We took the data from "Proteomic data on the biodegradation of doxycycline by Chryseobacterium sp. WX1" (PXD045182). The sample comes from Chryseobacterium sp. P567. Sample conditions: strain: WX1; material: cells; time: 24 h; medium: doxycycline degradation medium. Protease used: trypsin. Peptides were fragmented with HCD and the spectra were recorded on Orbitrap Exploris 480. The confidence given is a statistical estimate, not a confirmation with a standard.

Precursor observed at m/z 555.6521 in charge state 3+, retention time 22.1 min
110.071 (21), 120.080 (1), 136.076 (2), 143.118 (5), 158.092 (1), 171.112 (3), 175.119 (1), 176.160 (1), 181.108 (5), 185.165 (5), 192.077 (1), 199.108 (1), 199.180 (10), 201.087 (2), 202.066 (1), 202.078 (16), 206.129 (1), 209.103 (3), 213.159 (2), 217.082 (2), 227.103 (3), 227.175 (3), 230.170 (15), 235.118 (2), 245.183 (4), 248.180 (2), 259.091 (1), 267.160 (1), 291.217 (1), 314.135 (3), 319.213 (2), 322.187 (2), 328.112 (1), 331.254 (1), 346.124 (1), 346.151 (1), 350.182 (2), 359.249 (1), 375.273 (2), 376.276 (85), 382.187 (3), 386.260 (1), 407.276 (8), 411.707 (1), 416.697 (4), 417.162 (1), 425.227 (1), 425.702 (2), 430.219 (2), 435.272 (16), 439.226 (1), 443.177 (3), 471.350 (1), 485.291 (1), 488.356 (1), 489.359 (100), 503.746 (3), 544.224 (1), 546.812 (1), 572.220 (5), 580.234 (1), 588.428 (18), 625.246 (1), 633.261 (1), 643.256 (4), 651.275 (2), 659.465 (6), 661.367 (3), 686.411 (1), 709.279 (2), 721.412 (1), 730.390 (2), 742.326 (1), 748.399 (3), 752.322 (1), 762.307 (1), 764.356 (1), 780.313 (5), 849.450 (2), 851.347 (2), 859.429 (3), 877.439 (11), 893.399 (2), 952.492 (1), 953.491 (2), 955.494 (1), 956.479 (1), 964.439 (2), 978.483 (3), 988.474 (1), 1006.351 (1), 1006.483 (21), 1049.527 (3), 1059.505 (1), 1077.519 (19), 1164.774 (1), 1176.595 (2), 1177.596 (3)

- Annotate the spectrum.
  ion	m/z
y1 +K(tmt)	376.276
y2 +L	489.359
y2^2+	245.183
y3 +V	588.428
y4 +A	659.465
b2 +LI	227.175
b4 +AH	435.272
b6 +PE	661.367
b7 +S	748.399
b8 +E	877.439
b8^2+	439.226
b9 +E	1006.483
b9^2+	503.746
b10 +A	1077.519
b11 +V	1176.595
y1-17	359.249
y2-18	471.350
b7-18	730.390
b8-18	859.429
b8-18^2+	430.219
b9-18	988.474
b10-18	1059.505
a2	199.180
a4	407.276
a8	849.450
a9	978.483
a10	1049.527
internal AV-28	143.118
internal AV	171.112
internal AH-28	181.108
internal VL-28	185.165
internal PE-28	199.108
internal EA	201.087
internal AH	209.103
internal VL	213.159
internal ES	217.082
internal PE	227.103
internal HP	235.118
internal EE	259.091
internal PES	314.135
internal IAH	322.187
internal ESE-18	328.112
internal ESE	346.124
internal SEEA	417.162
internal PESE	443.177
internal PESEE	572.220
internal PESEEA	643.256
immonium H	110.071
whole tag	230.170
b11 13C	1177.596

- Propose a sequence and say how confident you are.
  LIAHPESEEAVLK(tmt)
Est. probability: 99%

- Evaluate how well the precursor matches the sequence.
  The error is -0.2 ppm, given a calculated m/z of 555.6522.